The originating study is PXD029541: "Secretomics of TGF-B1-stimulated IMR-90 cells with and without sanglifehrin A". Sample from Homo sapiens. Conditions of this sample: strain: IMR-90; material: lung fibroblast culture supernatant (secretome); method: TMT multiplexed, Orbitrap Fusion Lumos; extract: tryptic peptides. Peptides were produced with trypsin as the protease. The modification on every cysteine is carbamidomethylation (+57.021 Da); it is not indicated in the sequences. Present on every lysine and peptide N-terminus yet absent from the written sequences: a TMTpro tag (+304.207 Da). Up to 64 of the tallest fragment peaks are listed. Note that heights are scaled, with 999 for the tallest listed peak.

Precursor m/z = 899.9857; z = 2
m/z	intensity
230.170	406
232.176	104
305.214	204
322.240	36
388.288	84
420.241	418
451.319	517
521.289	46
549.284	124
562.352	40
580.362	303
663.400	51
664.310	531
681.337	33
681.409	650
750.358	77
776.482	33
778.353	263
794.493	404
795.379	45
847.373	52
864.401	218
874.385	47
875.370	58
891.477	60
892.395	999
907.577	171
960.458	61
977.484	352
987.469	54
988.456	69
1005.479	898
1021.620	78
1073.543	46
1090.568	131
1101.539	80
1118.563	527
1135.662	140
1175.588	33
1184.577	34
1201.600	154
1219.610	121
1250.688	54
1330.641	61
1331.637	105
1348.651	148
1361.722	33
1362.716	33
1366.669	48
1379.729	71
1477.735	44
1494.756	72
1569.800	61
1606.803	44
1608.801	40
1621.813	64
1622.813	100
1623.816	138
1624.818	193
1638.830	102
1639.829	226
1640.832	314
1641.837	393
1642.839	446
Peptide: DEDNNLLTEK [0.99]
Modifications: only the fixed ones
Formula: C64[13C]14H129N15[15N]4O28
Theoretical neutral mass: 1797.9606 Da
Intensity explained: 72%
Cleavages seen: 9 of 9
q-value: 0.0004
Source protein: SPARC (SPARC, P09486)
Residues: 182-191
Annotation: 451.32 y1, 580.36 y2, 681.41 y3, 794.49 y4, 907.58 y5, 1021.62 y6, 1135.66 y7, 1250.69 y8, 1379.73 y9, 420.24 b1, 549.28 b2, 664.31 b3, 778.35 b4, 892.40 b5, 1005.48 b6, 1118.56 b7, 1219.61 b8, 1348.65 b9, 562.35 y2-H2O, 663.40 y3-H2O, 776.48 y4-H2O, 1361.72 y9-H2O, 1362.72 y9-NH3, 874.39 b5-H2O, 875.37 b5-NH3, 987.47 b6-H2O, 988.46 b6-NH3, 1101.54 b7-NH3, 1201.60 b8-H2O, 1330.64 b9-H2O, 1331.64 b9-NH3, 521.29 a2, 750.36 a4, 864.40 a5, 977.48 a6, 1090.57 a7, 891.48 precursor-NH3++, 305.21 whole tag